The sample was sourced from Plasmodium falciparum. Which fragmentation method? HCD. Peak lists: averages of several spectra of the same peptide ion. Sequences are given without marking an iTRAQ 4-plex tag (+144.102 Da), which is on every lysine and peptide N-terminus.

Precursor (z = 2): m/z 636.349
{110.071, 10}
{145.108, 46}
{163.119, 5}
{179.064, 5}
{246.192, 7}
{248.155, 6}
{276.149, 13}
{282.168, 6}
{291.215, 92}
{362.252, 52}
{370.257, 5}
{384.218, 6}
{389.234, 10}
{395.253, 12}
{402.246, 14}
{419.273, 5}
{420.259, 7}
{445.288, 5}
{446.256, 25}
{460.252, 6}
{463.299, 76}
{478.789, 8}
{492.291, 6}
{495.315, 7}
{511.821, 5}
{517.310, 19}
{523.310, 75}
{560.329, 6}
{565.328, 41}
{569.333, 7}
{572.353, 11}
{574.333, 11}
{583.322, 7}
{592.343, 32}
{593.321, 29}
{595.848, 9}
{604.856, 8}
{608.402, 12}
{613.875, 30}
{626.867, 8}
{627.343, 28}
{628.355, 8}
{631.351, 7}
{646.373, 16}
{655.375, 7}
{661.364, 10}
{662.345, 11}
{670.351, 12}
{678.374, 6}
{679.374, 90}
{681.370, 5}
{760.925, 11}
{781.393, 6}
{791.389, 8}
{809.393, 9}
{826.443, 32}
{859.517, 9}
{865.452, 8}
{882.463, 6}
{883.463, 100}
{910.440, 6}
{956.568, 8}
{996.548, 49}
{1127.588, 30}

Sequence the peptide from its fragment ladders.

Neutral precursor mass: 1270.683 Da, from m/z 636.349 at charge 2+.

y ions read from the C-terminal end; the starting point is water plus a proton (19.018):
y1 291.215: +272.197 = K(+144.10)
y2 362.252: +71.037 = A
y3 463.299: +101.047 = T
y4 592.343: +129.044 = E
y5 679.374: +87.031 = S
y6 826.443: +147.069 = F
y7 883.463: +57.020 = G
y8 996.548: +113.085 = L/I
End of the y ladder to MH+: 275.14 = M with the terminal +144.10

b series, read from the N-terminus, starting from a proton (1.007):
b1 276.149: +275.142 = M with the terminal +144.10
b2 389.234: +113.085 = L/I
b3 446.256: +57.022 = G
b4 593.321: +147.065 = F
b6 809.393: +216.072 = a gap, perhaps D + T, or E + S
b7 910.440: +101.047 = T
Gap between the last b ion and the whole peptide (MH+, less water): 343.24 = a gap, perhaps A + K(+144.10)

The peptide MIGFSETAK is the match, with a theoretical mass of 1270.683 Da. The steps do not tell L from I, so the letters chosen there are not shown by the ladders.

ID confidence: confident
Peak assignments:
291.215,y1
362.252,y2
463.299,y3
592.343,y4
679.374,y5
826.443,y6
883.463,y7
996.548,y8
276.149,b1
389.234,b2
446.256,b3
593.321,b4
809.393,b6
910.440,b7
445.288,y3-H2O
574.333,y4-H2O
661.364,y5-H2O
865.452,y7-H2O
662.345,b5-H2O
791.389,b6-H2O
248.155,a1
565.328,a4
781.393,a6
627.343,precursor-H2O^2
145.108,tag ion